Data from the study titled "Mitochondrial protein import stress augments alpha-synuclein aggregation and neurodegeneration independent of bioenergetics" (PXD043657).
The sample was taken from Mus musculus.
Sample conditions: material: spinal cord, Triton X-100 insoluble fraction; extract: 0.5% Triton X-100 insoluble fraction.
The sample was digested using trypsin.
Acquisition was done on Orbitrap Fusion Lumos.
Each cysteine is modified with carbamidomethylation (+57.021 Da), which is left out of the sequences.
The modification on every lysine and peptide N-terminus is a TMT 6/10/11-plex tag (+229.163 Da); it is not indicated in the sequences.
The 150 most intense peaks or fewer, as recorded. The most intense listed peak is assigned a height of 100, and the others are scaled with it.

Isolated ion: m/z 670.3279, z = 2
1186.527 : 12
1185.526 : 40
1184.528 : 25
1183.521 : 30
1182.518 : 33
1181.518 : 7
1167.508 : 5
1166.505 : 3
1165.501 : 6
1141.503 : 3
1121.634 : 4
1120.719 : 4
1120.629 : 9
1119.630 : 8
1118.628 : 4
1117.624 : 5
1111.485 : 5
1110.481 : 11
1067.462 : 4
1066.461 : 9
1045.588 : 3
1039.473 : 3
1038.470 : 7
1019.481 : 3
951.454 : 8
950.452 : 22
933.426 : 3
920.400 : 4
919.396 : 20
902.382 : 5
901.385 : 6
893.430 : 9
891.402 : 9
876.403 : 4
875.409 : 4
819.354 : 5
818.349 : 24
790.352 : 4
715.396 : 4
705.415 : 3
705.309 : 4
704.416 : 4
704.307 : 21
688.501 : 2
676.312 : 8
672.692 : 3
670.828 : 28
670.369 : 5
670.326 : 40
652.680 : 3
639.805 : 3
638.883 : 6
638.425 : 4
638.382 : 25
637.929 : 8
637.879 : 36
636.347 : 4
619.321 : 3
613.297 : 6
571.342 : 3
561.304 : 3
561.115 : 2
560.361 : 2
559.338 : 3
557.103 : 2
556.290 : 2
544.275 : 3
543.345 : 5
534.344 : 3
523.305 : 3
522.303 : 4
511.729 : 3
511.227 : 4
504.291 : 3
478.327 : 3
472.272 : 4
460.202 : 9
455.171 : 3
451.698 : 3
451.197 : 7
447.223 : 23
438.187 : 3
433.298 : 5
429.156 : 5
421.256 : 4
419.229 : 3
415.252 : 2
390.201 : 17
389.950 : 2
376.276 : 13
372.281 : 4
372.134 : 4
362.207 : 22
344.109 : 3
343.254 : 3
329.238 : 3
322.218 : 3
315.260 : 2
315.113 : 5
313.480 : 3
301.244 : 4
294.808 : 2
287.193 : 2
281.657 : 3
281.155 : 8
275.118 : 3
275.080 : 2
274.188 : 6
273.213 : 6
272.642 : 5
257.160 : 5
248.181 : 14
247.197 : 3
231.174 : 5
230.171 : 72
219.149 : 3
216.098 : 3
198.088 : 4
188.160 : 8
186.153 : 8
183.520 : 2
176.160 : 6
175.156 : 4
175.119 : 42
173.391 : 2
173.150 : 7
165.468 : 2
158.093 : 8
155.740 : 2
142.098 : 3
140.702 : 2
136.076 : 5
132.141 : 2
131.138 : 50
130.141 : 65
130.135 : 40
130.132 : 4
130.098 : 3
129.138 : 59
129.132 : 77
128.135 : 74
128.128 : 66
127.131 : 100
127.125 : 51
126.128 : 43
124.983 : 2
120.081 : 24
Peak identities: 175.119: y1 | 274.188: y2 | 421.256: y3 | 522.303: y4 | 636.347: y5 | 893.430: y7 | 950.452: y8 | 390.201: b1 | 447.223: b2 | 544.275: b3 | 704.307: b4 | 818.349: b5 | 919.396: b6 | 1066.461: b7 | 158.093: y1-NH3 | 257.160: y2-NH3 | 504.291: y4-H2O | 619.321: y5-NH3 | 876.403: y7-NH3 | 933.426: y8-NH3 | 901.385: b6-H2O | 362.207: a1 | 419.229: a2 | 676.312: a4 | 790.352: a5 | 891.402: a6 | 1038.470: a7 | 670.326: parent++ | 315.113: GPC internal | 372.134: PCN internal | 429.156: GPCN internal | 120.081: Imm-F | 230.171: cleaved tag | 126.128: reporter | 127.125: reporter | 127.131: reporter | 128.128: reporter | 128.135: reporter | 129.132: reporter | 129.138: reporter | 130.132: reporter | 130.135: reporter | 130.141: reporter | 131.138: reporter | 132.141: reporter isotope | 231.174: cleaved tag isotope | 670.828: parent++ isotope | 705.309: b4 isotope | 819.354: b5 isotope | 902.382: b6-H2O isotope | 920.400: b6 isotope | 951.454: y8 isotope | 1039.473: a7 isotope | 1067.462: b7 isotope
Candidate: CGPCNTFVR, probability 0.99
Explained intensity: 67%; Backbone bonds with an ion: 8 of 8; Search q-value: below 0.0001